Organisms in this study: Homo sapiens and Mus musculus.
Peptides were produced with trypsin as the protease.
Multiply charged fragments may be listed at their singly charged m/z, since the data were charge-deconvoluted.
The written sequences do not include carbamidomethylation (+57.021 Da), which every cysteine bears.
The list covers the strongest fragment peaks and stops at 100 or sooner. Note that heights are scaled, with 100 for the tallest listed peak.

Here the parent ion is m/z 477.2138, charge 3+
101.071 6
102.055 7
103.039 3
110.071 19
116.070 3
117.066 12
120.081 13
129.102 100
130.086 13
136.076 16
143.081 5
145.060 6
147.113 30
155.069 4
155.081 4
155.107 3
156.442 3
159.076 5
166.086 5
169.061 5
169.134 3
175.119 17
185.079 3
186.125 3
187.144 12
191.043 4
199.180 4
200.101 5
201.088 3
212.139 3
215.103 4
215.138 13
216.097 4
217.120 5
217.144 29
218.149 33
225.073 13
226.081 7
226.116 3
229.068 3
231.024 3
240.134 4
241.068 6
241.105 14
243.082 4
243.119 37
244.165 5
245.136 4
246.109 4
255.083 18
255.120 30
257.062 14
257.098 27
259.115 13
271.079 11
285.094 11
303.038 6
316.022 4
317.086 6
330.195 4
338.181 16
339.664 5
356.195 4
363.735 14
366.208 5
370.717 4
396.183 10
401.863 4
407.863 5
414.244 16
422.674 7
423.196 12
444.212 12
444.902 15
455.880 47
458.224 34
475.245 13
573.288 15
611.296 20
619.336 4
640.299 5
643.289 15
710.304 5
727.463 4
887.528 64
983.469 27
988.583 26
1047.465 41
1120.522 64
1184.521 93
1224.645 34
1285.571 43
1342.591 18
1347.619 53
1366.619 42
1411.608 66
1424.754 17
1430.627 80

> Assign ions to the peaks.
102.055 [E immonium] | 110.071 [H immonium] | 117.066 [a2+] | 136.076 [Y immonium] | 145.060 [b2+] | 175.119 [y1+] | 246.109 [b3+] | 338.181 [y2+] | 455.880 [precursor-CH4SO+++] | 643.289 [y9++] | 983.469 [y7-CH4SO+] | 1047.465 [y7+] | 1120.522 [y8-CH4SO+] | 1184.521 [y8+] | 1285.571 [y9+] | 1342.591 [y10+]

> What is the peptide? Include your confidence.
SGTHNM(ox)YREYR - confident

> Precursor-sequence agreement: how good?
The error is -0.6 ppm, given a calculated m/z of 477.2141.

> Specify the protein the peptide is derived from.
Large ribosomal subunit protein eL20 (RPL18A, Q02543, Homo sapiens), residues 88 to 98; number of other genes with the same peptide: 1.

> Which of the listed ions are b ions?
b2 and b3.

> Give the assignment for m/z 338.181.
m/z: 338.181 | Ion: y2+ | Description: the last 2 residues (YR), charge 1+